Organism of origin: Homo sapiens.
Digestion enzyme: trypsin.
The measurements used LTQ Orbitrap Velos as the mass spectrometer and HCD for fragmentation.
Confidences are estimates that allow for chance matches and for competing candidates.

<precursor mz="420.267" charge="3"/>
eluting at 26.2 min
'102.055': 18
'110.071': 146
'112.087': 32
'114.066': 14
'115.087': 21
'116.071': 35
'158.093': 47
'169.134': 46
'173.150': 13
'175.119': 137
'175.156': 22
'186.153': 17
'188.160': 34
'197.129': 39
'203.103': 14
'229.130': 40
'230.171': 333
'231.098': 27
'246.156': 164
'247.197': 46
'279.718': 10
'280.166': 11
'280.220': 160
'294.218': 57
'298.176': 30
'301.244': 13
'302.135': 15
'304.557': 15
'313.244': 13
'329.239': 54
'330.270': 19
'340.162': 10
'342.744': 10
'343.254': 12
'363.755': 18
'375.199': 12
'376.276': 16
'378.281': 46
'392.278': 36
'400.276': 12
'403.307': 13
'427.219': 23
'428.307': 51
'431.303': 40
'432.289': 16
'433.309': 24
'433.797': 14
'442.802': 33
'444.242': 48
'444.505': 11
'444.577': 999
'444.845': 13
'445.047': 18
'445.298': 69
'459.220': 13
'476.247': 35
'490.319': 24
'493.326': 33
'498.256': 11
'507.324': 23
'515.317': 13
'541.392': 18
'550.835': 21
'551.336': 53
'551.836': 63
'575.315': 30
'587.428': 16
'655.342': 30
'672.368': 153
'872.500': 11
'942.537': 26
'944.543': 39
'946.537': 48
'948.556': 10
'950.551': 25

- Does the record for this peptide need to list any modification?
  Yes, record a TMT 6/10/11-plex tag on the N-terminus and a TMT 6/10/11-plex tag on K1.

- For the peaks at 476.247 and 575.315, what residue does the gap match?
  The distance between the peaks is 99.068, which fits the residue mass of valine (V), 99.068.

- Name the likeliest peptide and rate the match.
  (tmt)-K(tmt)PVTEAR (high, 99%)

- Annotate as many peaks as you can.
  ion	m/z
y1	175.119
y2	246.156
y3	375.199
y4	476.247
y5	575.315
y6	672.368
b1	587.428
b1 2+	294.218
b2 2+	342.744
b3 2+	392.278
b4 2+	442.802
b5 2+	507.324
y1-NH3	158.093
y2-NH3	229.130
y4-NH3	459.220
y6-NH3	655.342
b4-H2O 2+	433.797
PVT-H2O internal	280.166
PVT internal	298.176
TEA internal	302.135
PVTE internal	427.219
PVTEA internal	498.256
immonium E	102.055
immonium R-NH3	112.087
cleaved tag	230.171

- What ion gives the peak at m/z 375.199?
  The ion y3 gives the peak at m/z 375.199; it corresponds to the last 3 residues (EAR), charge 1+.

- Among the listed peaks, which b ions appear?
  b1, b2, b3, b4 and b5.

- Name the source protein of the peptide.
  Lactotransferrin (LTF, P02788), residues 600 to 606.

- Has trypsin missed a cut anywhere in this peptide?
  The peptide contains none.